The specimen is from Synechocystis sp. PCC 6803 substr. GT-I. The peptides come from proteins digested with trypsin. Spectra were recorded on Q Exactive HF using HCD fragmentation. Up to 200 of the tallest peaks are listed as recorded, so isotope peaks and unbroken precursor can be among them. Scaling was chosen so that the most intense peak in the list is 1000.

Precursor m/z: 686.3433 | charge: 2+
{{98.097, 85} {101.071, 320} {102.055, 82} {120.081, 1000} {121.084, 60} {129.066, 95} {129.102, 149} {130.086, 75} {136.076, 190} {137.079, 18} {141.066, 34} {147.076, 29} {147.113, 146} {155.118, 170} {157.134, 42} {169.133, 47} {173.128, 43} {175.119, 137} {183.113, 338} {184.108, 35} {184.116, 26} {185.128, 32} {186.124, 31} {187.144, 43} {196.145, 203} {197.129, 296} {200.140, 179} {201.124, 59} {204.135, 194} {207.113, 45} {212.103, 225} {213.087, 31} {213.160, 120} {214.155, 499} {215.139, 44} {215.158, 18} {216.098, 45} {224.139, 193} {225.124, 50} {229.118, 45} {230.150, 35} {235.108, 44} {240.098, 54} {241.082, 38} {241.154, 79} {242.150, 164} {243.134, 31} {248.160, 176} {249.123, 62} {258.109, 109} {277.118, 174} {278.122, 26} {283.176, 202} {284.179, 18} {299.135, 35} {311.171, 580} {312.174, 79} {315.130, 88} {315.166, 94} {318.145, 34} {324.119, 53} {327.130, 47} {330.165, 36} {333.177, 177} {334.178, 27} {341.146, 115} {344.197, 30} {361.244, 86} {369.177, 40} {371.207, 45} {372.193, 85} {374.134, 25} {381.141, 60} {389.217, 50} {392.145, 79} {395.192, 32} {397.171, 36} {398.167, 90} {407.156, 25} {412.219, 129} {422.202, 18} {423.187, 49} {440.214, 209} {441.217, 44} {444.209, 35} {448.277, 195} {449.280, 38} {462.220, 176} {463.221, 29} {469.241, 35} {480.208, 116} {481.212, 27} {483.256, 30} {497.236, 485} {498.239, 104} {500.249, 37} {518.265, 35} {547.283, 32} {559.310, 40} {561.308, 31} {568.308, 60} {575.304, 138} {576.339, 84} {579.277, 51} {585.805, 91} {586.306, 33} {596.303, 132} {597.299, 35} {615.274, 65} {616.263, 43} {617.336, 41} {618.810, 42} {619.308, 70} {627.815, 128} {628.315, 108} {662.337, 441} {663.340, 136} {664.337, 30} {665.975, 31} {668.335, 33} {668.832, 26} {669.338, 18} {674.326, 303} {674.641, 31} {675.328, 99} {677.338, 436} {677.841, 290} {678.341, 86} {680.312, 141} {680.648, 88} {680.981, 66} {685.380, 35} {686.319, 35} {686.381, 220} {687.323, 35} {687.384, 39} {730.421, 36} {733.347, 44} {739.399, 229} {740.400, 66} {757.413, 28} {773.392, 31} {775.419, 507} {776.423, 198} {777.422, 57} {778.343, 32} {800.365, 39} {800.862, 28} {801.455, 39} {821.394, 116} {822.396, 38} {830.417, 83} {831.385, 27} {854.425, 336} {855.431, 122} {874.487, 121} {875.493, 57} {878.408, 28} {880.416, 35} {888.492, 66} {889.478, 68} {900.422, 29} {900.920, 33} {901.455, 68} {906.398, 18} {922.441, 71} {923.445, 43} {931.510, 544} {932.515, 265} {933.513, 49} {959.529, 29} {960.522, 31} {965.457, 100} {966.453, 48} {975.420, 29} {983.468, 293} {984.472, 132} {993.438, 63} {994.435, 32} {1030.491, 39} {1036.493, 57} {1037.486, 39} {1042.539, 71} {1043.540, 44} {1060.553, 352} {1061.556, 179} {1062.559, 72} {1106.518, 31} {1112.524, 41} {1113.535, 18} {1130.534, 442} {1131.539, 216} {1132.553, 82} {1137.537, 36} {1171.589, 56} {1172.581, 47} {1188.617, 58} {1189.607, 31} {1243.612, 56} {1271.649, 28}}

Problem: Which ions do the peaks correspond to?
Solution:
101.071	a1
102.055	imm(E)
120.081	imm(F)
121.084	imm(F) isotope
129.102	y1-H2O
130.086	y1-NH3
136.076	imm(Y)
137.079	imm(Y) isotope
147.113	y1
214.155	a2
215.158	a2 isotope
224.139	b2-H2O
225.124	b2-NH3
230.150	y2-H2O
242.150	b2
248.160	y2
361.244	y3
371.207	b3-H2O
372.193	b3-NH3
374.134	int(FED-H2O)
389.217	b3
392.145	int(FED)
407.156	int(DYQ)
448.277	y4
449.280	y4 isotope
500.249	b4-H2O
518.265	b4
559.310	y5-NH3
576.339	y5
615.274	b5-H2O
616.263	b5-NH3
677.338	parent-H2O^2+
677.841	parent-H2O^2+ isotope
678.341	parent-H2O^2+ 2nd isotope
739.399	y6
740.400	y6 isotope
778.343	b6-H2O
854.425	y7
855.431	y7 isotope
906.398	b7-H2O
965.457	y8-H2O
966.453	y8-H2O isotope
983.468	y8
984.472	y8 isotope
993.438	b8-H2O
994.435	b8-H2O isotope
1106.518	b9-H2O
1112.524	y9-H2O
1113.535	y9-H2O isotope
1130.534	y9
1131.539	y9 isotope
1132.553	y9 2nd isotope
1243.612	y10

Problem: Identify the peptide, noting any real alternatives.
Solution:
* QLFEDYQSLTK - 99%

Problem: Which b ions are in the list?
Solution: b2, b3 and b4.

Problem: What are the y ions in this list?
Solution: y1, y2, y3, y4, y5, y6, y7, y8, y9 and y10.

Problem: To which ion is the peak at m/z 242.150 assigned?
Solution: You are looking at b2 at m/z 242.150, which corresponds to the first 2 residues (QL), charge 1+.

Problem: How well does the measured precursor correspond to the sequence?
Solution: The error is +0.2 ppm, given a calculated m/z of 686.3432.